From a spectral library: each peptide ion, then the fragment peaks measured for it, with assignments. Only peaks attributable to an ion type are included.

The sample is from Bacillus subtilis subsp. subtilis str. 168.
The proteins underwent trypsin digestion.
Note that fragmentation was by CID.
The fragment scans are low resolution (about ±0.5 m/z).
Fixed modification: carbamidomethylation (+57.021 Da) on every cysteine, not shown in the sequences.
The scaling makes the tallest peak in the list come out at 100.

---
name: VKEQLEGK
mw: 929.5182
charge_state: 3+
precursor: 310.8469
mzs: [129.05, 147.07, 204.10, 223.58, 228.17, 304.99, 315.18, 333.13, 352.25, 407.62, 416.35, 446.23, 485.25]
intensities: [8, 3, 15, 3, 3, 32, 11, 20, 7, 14, 100, 7, 6]
label: ["y1-18", "y1", "y2", "y4^2+", "b2", "p-18^3+", "y3-18", "y3", "y6^2+", "y7-18^2+ or y7-17^2+", "y7^2+", "y4", "b4"]
How sure: 0.99